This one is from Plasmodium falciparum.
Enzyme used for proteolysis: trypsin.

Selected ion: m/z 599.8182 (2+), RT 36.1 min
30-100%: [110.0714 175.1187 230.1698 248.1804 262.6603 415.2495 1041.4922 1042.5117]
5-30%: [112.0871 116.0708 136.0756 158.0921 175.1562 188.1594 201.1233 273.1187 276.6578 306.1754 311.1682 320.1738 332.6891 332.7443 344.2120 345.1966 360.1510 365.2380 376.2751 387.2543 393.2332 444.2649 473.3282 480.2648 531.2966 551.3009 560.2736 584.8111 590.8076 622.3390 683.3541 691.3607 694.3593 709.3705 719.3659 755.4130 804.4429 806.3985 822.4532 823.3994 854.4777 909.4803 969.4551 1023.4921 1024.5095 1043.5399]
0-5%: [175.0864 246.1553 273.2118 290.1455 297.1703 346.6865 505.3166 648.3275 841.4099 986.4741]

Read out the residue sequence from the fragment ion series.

The precursor has m/z 599.8182 and charge 2+, which gives a neutral mass of 1197.622 Da.

y ladder as read from the C-terminus, with water plus a proton (19.018) as the base:
y1 175.1187: +156.1009 = R
y2 290.1455: +115.0268 = D
y? 648.3275: +358.1820 = an unresolved gap
y? 719.3659: +71.0384 = A
y? 806.3985: +87.0326 = S
Delta (MH+ - last y): 392.23 = Y with the terminal +229.16

b ions, from the N-terminus, starting at a proton (1.007):
b1 393.2332: +392.2259 = Y with the terminal +229.16
b2 480.2648: +87.0316 = S
b3 551.3009: +71.0361 = A
b4 622.3390: +71.0381 = A
b5 709.3705: +87.0315 = S
b6 822.4532: +113.0827 = L/I
b7 909.4803: +87.0271 = S
b8 1024.5095: +115.0292 = D
MH+ minus water minus the last b ion: 156.11 = R

Peptide matched to the spectrum: (tmt)-YSAASLSDR, computed mass 1197.619 Da. The steps do not tell L from I, so the letters chosen there are not shown by the ladders.

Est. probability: 99%
Assignments:
ion	m/z
imm(R-NH3)	112.0871
imm(Y)	136.0756
y1-NH3	158.0921
y1	175.1187
intact tag	230.1698
y2-NH3	273.1187
y2	290.1455
y3-NH3	360.1510
a1	365.2380
b1	393.2332
b2	480.2648
b3	551.3009
precursor-H2O(2+)	590.8076
b4	622.3390
y6	648.3275
b5-H2O	691.3607
b5	709.3705
y7	719.3659
b6-H2O	804.4429
y8	806.3985
b6	822.4532
b7	909.4803
b8	1024.5095